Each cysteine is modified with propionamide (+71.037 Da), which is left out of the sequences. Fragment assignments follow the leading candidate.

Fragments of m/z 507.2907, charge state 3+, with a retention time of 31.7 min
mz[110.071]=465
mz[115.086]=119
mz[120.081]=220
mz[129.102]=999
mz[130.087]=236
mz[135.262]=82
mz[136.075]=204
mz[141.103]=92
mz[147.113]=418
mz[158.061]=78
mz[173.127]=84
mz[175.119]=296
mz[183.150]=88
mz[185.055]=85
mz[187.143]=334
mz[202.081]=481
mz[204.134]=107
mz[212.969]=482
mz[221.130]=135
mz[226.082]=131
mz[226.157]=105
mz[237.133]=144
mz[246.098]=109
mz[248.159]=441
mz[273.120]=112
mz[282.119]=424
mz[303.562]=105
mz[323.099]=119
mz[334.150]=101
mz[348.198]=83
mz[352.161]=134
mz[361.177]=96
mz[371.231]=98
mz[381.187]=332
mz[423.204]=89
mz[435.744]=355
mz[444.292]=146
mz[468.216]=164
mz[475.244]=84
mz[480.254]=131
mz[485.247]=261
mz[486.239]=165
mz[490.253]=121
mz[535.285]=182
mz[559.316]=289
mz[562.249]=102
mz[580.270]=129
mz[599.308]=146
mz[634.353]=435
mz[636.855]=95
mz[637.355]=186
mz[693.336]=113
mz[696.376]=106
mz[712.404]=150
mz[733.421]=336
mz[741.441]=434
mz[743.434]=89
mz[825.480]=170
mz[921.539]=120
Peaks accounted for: y1 at 147.11; y2 at 248.16; y5 at 599.31; y6 at 712.40; y7 at 825.48; y12²⁺ at 696.38; b4 at 485.25; b6²⁺ at 348.20; b8 at 921.54; b11²⁺ at 636.86; y1-H2O at 129.10; y1-NH3 at 130.09; b2-H2O²⁺ at 120.08; b4-NH3 at 468.22; internal HVD at 352.16; Imm-H at 110.07
Leading candidate: KQNNPLLIHVDTK 99%
Calculated monoisotopic mass: 1518.8518 Da | Protein match: Prolyl endopeptidase (PREP, Q9XTA2) | Protein positions: 665-677 | Protein's organism: Bos taurus | Precursor neutral mass: 1518.850 Da | Order not fixed by the main ion series: Q2-N4, P5-L6, H9-D11

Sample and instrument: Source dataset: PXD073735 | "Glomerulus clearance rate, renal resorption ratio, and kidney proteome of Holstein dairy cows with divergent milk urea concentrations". Organism: Bos taurus. Sample conditions: strain: German Holstein; material: kidney cortex and medulla; medium: total mixed ration, 15% crude protein. Protease: trypsin. The instrument used was Q Exactive HF.